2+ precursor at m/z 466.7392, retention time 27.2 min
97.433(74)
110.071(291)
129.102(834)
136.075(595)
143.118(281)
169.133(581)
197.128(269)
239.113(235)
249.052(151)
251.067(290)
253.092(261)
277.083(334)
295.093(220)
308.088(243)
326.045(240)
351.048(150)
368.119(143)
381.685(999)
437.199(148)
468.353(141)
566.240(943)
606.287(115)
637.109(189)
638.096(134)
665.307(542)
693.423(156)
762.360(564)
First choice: VAPVEMMR [0.99]
Theoretical neutral mass: 931.4619 Da
Bond coverage: 4 of 7
Protein: Glutamate-1-semialdehyde 2,1-aminomutase (hemL, A0QR33)
Species: Mycolicibacterium smegmatis
Precursor neutral mass: 931.464 Da
Order not fixed by the main ion series: V1-A2, M6-R8
Fragment assignments:
a2: 143.12
y6^2: 381.69
y3: 437.20
y4: 566.24
y5: 665.31
y6: 762.36

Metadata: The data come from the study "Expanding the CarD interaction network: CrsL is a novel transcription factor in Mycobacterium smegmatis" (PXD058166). Source organism: Mycolicibacterium smegmatis. Sample details: material: cells; genotype: CarD-FLAG; treatment: anhydrotetracycline induction; dose: 1 ng/mL anhydrotetracycline; time: stationary phase (24 h); medium: Middlebrook 7H9 with 0.2% glycerol and 0.05% Tween 80; extract: anti-FLAG immunoprecipitation eluate. The digestion used trypsin. Recorded with HCD fragmentation (instrument: Orbitrap Fusion Lumos).